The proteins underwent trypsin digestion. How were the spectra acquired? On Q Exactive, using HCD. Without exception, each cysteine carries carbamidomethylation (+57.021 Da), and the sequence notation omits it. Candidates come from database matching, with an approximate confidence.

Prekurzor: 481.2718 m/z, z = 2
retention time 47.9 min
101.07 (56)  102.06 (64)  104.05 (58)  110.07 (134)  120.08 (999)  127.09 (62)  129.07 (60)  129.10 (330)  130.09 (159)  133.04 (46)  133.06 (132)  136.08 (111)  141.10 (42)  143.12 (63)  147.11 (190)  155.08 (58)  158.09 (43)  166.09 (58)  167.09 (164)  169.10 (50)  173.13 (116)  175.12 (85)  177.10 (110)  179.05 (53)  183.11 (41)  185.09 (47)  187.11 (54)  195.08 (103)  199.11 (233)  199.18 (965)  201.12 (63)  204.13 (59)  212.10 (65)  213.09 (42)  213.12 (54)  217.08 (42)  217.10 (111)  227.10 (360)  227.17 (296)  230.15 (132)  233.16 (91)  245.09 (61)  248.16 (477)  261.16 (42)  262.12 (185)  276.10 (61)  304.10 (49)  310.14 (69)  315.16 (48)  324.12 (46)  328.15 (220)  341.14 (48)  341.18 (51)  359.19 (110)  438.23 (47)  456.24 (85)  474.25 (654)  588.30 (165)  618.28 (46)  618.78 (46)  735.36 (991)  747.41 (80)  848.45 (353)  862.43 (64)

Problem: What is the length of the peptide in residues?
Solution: The peptide has 8 residues.

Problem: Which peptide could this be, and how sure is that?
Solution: ILFNPETK (0.99)

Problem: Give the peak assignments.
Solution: 147.11 [y1 +K] | 248.16 [y2 +T] | 474.25 [y4 +PE] | 588.30 [y5 +N] | 735.36 [y6 +F] | 848.45 [y7 +L] | 227.17 [b2 +IL] | 129.10 [y1-18] | 130.09 [y1-17] | 230.15 [y2-18] | 359.19 [y3-18] | 456.24 [y4-18] | 199.18 [a2] | 199.11 [int PE-28] | 212.10 [int NP] | 227.10 [int PE] | 233.16 [int LF-28] | 261.16 [int LF] | 262.12 [int FN] | 310.14 [int PET-18] | 328.15 [int PET] | 341.14 [int NPE] | 102.06 [Imm-E] | 120.08 [Imm-F]